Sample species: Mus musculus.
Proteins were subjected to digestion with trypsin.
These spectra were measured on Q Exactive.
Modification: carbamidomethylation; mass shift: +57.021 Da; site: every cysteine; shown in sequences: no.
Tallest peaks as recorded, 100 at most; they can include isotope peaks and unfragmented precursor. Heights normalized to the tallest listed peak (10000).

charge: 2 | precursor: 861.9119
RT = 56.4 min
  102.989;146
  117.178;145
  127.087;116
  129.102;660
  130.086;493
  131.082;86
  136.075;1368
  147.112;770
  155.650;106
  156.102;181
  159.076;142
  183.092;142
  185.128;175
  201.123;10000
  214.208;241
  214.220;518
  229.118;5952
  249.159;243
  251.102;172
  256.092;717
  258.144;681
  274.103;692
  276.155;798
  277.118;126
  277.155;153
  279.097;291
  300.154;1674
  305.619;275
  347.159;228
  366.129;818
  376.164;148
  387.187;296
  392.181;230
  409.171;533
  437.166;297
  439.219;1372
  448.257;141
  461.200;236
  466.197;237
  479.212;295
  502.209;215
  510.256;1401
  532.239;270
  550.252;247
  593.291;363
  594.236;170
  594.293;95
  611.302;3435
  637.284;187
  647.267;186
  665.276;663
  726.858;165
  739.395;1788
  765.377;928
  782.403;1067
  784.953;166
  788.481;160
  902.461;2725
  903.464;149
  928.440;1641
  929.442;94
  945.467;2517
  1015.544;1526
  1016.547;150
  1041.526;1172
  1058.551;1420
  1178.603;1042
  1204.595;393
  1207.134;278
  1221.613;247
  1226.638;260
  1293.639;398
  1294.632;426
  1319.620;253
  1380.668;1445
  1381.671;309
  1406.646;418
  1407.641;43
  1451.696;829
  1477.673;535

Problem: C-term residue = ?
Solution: That is lysine (K).

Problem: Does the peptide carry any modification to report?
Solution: Negative.

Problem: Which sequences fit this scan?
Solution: DIASDYKYKEAYEK
Match confidence: very high, 99%

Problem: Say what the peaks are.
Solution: 129.102 y1-18; 130.086 y1-17; 131.082 int(AS-28); 136.075 Y immonium; 147.112 y1; 159.076 int(AS); 185.128 int(IA); 201.123 a2; 229.118 b2; 251.102 int(DY-28); 256.092 int(ASD-18); 258.144 y2-18; 274.103 int(ASD); 276.155 y2; 279.097 int(DY); 300.154 b3; 366.129 int(SDY); 387.187 b4; 437.166 int(ASDY); 439.219 y3; 502.209 b5; 510.256 y4; 637.284 a6; 647.267 b6-18; 665.276 b6; 1041.526 y8-17; 1058.551 y8; 1204.595 y9-17; 1221.613 y9; 1319.620 y10-17; 1406.646 y11-17; 1407.641 y11-17 isotope; 1477.673 y12-17

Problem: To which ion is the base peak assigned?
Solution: The peak at m/z 201.123 is the ion a2, which here means the first 2 residues (DI), charge 1+, minus CO.

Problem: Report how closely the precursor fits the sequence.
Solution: Against the calculated m/z of 861.9147, the error is -3.2 ppm.

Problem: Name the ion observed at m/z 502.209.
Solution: Peak m/z 502.209 -> b5: the first 5 residues (DIASD), charge 1+.